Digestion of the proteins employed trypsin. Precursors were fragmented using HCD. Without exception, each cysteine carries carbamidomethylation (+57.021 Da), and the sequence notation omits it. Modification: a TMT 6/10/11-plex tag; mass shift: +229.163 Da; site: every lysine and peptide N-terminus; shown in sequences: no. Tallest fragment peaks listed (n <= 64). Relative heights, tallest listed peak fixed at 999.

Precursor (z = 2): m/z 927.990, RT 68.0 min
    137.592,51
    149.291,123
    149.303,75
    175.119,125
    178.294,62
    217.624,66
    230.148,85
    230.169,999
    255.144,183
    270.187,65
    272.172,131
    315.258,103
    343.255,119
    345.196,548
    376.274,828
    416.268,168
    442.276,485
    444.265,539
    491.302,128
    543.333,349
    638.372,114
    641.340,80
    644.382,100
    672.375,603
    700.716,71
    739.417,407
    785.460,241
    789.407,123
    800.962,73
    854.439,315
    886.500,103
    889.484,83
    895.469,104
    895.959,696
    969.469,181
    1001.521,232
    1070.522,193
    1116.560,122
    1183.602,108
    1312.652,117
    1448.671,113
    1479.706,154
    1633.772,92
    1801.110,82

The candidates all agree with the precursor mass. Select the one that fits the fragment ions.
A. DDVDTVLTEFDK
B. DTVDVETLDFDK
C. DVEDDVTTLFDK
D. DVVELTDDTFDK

Best fit: D
Compare the matched b and y ions: 5 for A, 5 for B, 6 for C and 17 for D.

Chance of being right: 0.99
Assignments: 230.169 -> intact tag, 376.274 -> y1+, 672.375 -> b4+, 345.196 -> b1+, 444.265 -> b2+, 739.417 -> y4+, 543.333 -> b3+, 854.439 -> y5+, 785.460 -> b5+, 1070.522 -> y7+, 969.469 -> y6+, 416.268 -> a2+, 1479.706 -> b11+, 491.302 -> y2+, 1116.560 -> b8+, 1312.652 -> y9+, 638.372 -> y3+, 1183.602 -> y8+, 886.500 -> b6+, 644.382 -> a4+